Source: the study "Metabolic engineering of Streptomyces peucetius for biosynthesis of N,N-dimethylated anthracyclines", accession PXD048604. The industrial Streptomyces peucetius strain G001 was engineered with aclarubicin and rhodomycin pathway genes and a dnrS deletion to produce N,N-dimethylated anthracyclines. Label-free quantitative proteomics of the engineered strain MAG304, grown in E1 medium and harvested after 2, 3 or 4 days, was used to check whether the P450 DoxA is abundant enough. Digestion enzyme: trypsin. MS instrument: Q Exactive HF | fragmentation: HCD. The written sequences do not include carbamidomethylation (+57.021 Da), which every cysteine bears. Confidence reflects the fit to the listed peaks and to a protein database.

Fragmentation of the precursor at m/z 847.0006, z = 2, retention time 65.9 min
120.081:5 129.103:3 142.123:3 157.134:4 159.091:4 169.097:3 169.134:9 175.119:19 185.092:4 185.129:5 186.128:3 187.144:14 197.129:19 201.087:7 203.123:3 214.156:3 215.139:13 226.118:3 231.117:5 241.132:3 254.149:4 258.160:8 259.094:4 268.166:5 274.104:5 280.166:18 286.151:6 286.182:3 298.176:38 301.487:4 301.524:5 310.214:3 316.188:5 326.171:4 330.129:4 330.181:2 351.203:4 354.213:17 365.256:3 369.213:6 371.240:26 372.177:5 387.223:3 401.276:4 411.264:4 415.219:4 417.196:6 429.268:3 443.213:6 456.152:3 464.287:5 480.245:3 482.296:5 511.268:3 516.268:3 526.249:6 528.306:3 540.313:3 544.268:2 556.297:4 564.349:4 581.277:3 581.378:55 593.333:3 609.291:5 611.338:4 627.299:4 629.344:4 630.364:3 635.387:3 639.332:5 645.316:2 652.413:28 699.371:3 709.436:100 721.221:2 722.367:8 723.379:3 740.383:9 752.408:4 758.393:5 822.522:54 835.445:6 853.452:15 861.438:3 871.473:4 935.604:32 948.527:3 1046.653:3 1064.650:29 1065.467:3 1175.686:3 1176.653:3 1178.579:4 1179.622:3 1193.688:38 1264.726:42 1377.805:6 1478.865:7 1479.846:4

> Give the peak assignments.
internal LA-CO	157.134
internal AP	169.097
y1	175.119
internal LA	185.129
a2	187.144
b2-H2O	197.129
internal AE	201.087
b2	215.139
internal GAP	226.118
internal EE	259.094
b3-H2O	298.176
internal LPV	310.214
b3	316.188
internal AEE	330.129
y3-NH3	354.213
y3	371.240
internal EEL	372.177
internal TTLA	387.223
a4	401.276
b4-H2O	411.264
internal TLAE	415.219
b4	429.268
internal LAEE	443.213
b5-H2O	482.296
y5-NH3	564.349
y5	581.378
b6-H2O	611.338
b6	629.344
y6-NH3	635.387
y6	652.413
y7	709.436
b7-H2O	740.383
b7	758.393
y8	822.522
b8	871.473
y9	935.604
y10	1064.650
y11-H2O	1175.686
y11-NH3	1176.653
y11	1193.688
y12	1264.726
y13	1377.805
y14	1478.865

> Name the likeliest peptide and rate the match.
LTTLAEELLGAPLPVR - 0.99